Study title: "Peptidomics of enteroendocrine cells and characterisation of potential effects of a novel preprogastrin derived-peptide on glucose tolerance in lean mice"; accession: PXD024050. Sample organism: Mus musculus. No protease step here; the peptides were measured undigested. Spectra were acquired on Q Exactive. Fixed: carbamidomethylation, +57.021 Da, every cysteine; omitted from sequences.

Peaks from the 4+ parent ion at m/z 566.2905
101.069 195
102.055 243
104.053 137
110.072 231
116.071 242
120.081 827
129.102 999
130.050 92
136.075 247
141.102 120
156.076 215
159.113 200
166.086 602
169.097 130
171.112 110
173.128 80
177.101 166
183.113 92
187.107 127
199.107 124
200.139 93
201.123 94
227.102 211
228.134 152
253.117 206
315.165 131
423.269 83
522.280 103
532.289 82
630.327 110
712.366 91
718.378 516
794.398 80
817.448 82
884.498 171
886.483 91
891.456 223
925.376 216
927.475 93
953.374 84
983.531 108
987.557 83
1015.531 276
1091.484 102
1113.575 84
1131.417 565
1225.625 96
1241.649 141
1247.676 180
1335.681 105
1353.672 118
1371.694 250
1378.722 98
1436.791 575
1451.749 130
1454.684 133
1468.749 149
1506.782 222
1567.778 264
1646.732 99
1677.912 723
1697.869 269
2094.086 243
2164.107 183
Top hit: KMLQEKQELNEPPKQSTSF
Match confidence: 0.90
Close rivals: none close
PTMs: none
Mass error: -1.5 ppm
Bonds covered: 7 of 18
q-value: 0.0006
Source protein: PDZ and LIM domain protein 1 (Pdlim1, O70400)
Precursor neutral mass: 2261.133 Da
Residues the ladder does not order: K1-E5, K6-Q7, L9-E11, P13-T17
Ion assignments:
y1: 166.086
y2: 253.117
y7: 794.398
y8: 891.456
b5: 630.327
b7: 886.483
b8: 1015.531
b11: 1371.694
b12: 1468.749
b10-NH3: 1225.625
b11-H2O: 1353.672
imm E: 102.055
imm M: 104.053
imm F: 120.081